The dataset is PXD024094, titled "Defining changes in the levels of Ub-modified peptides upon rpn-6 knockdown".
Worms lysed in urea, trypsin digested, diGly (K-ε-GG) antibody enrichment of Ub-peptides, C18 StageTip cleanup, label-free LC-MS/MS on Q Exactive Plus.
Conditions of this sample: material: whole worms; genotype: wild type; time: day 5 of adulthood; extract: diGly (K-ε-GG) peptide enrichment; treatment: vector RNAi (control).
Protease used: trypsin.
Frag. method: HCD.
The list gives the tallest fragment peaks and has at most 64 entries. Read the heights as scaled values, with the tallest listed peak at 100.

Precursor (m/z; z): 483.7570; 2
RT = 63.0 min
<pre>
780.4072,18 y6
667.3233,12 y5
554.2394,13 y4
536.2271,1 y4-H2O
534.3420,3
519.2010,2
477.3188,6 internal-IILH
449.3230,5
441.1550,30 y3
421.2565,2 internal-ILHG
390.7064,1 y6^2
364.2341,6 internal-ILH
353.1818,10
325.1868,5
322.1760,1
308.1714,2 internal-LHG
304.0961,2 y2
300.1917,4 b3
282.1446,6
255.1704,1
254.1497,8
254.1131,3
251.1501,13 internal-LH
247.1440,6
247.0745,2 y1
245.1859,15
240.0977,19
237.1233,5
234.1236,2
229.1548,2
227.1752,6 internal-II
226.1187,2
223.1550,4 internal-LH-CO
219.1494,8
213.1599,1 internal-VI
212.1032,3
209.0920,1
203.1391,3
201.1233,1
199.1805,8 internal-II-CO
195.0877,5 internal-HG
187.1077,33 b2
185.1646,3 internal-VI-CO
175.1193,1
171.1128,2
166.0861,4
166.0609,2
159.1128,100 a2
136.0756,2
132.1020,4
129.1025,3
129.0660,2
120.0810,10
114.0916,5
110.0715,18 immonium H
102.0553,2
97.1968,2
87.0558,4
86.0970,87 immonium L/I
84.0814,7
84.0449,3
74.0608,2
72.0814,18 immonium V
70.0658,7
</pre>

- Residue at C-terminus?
  The residue is cysteine (C).

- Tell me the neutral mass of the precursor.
  965.499 Da, from (m/z − 1.00728) × 2.

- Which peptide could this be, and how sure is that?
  {"SVIILHGC[Nethylmaleimide]": 0.99}

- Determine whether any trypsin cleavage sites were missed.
  None.

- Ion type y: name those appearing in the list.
  y1, y2, y3, y4, y5 and y6.